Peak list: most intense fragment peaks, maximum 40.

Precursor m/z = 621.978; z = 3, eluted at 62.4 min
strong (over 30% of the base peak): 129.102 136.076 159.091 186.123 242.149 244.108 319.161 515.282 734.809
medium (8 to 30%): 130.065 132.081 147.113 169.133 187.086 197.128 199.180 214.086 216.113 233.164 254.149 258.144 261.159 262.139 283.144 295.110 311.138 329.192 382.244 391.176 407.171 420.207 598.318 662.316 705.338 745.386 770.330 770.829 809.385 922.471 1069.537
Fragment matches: 515.28: y5 | 319.16: y3 | 136.08: Y immonium | 242.15: b3 | 159.09: W immonium | 382.24: int PVGK | 662.32: y6 | 809.39: y7 | 598.32: y6-CH4SO | 407.17: int GWY | 391.18: int FGW | 1069.54: y9 | 254.15: int PVG | 262.14: y2 | 922.47: y8 | 258.14: y5²⁺ | 745.39: y7-CH4SO
Call: GALFGWYFLFM[Oxidation]PVGKD [0.99]
Modified residues: oxidation on M11
Calculated mass: 1862.9066 Da
Matched intensity: 49%
Backbone bonds with an ion: 8 of 15
From protein: Fe-S oxidoreductase (COPRO5265_1239, B5Y9U8)
Position in protein: 270-285
Termini: one end was not made by the enzyme
Residues the ladder does not order: G1-L3, F4-Y7, P12-V13, K15-D16

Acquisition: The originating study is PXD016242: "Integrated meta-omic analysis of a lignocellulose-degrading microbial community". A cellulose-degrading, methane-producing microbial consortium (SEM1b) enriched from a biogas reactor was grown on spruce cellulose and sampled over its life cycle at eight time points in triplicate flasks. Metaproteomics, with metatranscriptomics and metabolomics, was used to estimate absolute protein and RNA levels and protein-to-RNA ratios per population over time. Sample details: organism: SEM1b microbial consortium (Ruminiclostridium thermocellum, Coprothermobacter proteolyticus, Methanothermobacter thermautotrophicus and others); material: cells from culture; medium: spruce cellulose medium; time: 18 h. The enzyme used for digestion was trypsin. Instrument: Q Exactive, HCD.